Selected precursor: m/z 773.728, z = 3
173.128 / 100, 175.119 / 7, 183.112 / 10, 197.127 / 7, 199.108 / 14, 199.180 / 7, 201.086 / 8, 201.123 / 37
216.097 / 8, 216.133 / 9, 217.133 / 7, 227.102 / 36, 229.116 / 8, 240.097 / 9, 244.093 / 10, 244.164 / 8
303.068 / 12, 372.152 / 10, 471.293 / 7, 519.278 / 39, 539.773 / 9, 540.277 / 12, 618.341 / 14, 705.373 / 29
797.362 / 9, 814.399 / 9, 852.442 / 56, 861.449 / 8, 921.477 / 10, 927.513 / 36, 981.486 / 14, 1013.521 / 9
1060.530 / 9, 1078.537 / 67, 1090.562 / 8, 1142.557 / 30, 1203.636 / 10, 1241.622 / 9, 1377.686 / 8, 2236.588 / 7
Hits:
* SIENEQLKAEVPEFSVGDTVK	99%
Modifications: none | Molecular formula: C101H163N25O37 | Intensity explained: 80% | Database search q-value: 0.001 | Observed mass: 2318.162 Da | Order taken from the database: S1-I2, E3-L7, G17-K21
Fragment annotation:
173.128,a2
183.112,b2-H2O
197.127,int. VP
199.108,int. PE-CO
201.086,int. AE
201.123,b2
216.097,int. EN-CO
227.102,int. PE
229.116,int. EV
244.093,int. EN
372.152,int. NEQ
519.278,y5
539.773,y10++
540.277,y10++ iso1
618.341,y6
705.373,y7
797.362,b7-NH3
814.399,b7
852.442,y8
981.486,y9
1013.521,b9
1060.530,y10-H2O
1078.537,y10
1142.557,b10
1241.622,b11
1377.686,y13

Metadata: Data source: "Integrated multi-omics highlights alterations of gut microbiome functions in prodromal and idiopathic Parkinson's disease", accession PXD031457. The sample: organism: human gut metagenome; material: feces; clinical group: idiopathic REM sleep behaviour disorder. Digestion of the proteins employed trypsin. Note that the instrument was Q Exactive HF.